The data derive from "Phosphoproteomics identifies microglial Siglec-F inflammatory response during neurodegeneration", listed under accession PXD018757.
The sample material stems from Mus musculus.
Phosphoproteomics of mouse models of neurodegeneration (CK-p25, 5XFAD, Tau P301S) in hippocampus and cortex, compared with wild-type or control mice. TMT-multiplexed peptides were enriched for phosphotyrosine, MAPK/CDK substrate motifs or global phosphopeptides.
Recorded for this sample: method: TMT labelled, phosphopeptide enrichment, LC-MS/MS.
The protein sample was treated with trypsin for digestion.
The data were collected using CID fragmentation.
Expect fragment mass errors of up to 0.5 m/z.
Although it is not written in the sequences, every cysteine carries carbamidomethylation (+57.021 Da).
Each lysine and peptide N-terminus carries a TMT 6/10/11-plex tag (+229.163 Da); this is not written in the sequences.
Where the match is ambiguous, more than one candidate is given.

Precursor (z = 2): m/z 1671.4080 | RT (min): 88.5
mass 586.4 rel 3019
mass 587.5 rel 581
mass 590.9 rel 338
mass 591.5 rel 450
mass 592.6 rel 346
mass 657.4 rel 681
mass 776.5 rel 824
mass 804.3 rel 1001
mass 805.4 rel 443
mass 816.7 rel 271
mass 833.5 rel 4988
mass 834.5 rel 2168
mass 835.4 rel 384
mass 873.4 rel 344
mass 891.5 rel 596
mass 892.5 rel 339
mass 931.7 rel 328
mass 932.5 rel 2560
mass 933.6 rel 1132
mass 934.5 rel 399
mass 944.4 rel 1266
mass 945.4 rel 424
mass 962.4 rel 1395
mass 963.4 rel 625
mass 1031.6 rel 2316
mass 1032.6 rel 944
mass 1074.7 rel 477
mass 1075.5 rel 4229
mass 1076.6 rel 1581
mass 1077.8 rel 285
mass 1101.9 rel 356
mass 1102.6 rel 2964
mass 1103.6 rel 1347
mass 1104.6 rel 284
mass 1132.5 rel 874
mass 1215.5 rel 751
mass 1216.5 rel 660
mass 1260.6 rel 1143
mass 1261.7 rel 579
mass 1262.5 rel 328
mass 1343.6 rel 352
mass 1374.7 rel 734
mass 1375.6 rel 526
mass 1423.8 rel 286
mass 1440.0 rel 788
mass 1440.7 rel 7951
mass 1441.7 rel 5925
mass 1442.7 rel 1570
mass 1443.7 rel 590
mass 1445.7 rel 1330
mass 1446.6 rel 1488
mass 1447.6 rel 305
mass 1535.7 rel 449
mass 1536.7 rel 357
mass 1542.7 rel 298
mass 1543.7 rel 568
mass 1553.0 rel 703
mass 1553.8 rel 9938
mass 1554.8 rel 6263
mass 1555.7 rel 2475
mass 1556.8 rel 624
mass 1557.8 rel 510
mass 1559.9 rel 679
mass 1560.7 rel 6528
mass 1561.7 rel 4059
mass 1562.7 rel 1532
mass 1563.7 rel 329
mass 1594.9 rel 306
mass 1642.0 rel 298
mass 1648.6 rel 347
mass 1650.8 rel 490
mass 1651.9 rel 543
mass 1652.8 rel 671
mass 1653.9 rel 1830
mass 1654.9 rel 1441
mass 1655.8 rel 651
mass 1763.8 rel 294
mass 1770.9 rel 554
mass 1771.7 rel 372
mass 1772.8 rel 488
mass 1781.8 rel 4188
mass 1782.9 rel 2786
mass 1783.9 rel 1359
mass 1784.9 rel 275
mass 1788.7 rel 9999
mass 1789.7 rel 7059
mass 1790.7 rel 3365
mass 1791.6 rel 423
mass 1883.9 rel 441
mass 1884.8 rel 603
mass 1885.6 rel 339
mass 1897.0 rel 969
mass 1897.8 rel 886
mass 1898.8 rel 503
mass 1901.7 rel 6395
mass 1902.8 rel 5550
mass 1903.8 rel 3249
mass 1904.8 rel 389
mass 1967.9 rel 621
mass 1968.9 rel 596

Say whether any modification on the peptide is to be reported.
Nope.

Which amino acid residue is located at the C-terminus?
The residue is lysine (K).

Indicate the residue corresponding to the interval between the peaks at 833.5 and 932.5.
That is a gap of 99.0, so it matches valine (V) (residue mass 99.1).

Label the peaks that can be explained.
y6 = 776.5 | y7 = 833.5 | y8 = 932.5 | y9 = 1031.6 | y10 = 1102.6 | y11 = 1215.5 | y12 = 1343.6 | y13 = 1440.7 | y14 = 1553.8 | y16 = 1781.8 | y17 = 1897.0 | y18 = 1967.9 | b3 = 586.4 | b4 = 657.4 | b5 = 804.3 | b7 = 962.4 | b8 = 1075.5 | b9 = 1132.5 | b10 = 1260.6 | b11 = 1374.7 | b12 = 1445.7 | b13 = 1560.7 | b15 = 1788.7 | b16 = 1901.7 | y13-NH3 = 1423.8 | y15-H2O = 1650.8 | y15-NH3 = 1651.9 | b6-H2O = 873.4 | b7-H2O = 944.4 | b13-H2O = 1542.7 | b13-NH3 = 1543.7 | b15-H2O = 1770.9 | b16-H2O = 1883.9 | b16-NH3 = 1884.8 | b3 isotope = 587.5 | b5 isotope = 805.4 | y7 isotope = 834.5 | y8 isotope = 933.6 | b7 isotope = 963.4 | y9 isotope = 1032.6 | b8 isotope = 1076.6 | y10 isotope = 1103.6 | y11 isotope = 1216.5 | b10 isotope = 1261.7 | b11 isotope = 1375.6 | y13 isotope = 1441.7 | b12 isotope = 1446.6 | y14 isotope = 1554.8 | b13 isotope = 1561.7 | y15-NH3 isotope = 1652.8 | y16 isotope = 1782.9 | b15 isotope = 1789.7 | b16-NH3 isotope = 1885.6 | y17 isotope = 1897.8 | b16 isotope = 1902.8 | y18 isotope = 1968.9

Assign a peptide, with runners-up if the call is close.
LQDAFSAIGQNADLDLPQIAVVGGQSAGK (confidence 0.98)

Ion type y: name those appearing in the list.
y6, y7, y8, y9, y10, y11, y12, y13, y14, y16, y17 and y18.

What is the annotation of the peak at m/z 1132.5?
The identity of the m/z 1132.5 peak is b9: the first 9 residues (LQDAFSAIG), charge 1+.